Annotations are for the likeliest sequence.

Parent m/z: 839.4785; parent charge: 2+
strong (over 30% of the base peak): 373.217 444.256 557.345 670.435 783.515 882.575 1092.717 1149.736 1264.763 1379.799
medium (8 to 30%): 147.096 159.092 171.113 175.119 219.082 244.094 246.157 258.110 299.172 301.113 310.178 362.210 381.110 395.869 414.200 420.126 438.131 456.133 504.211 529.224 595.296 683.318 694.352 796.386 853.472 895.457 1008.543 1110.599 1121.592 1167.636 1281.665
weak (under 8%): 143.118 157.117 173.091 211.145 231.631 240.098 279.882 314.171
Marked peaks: 143.118 -> a_2, 171.113 -> b_2, 175.119 -> y_1, 211.145 -> internal-PI, 244.094 -> internal-QD, 299.172 -> b_3, 301.113 -> internal-GQD, 373.217 -> y_3, 414.200 -> b_4, 444.256 -> y_4, 529.224 -> b_5, 557.345 -> y_5, 670.435 -> y_6, 783.515 -> y_7, 796.386 -> b_8, 882.575 -> y_8, 895.457 -> b_9, 1008.543 -> b_10, 1092.717 -> y_10, 1149.736 -> y_11, 1264.763 -> y_12, 1379.799 -> y_13
Interpretation: LGQDDGPIVLILAPTR
Chance of being right: 0.99
Elemental formula: C75H128N20O23
Calculated monoisotopic mass: 1676.9461 Da
Precursor error: -2.2 ppm
Matched intensity: 72%
Observed mass: 1676.942 Da
Residues whose order the peaks leave open: L1-G2, P7-I8, P14-T15

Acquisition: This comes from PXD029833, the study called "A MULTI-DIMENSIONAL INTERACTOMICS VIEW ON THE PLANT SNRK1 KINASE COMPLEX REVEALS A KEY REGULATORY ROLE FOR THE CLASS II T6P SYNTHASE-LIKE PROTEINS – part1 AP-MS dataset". Sample species: Arabidopsis thaliana. The proteins had been digested by trypsin.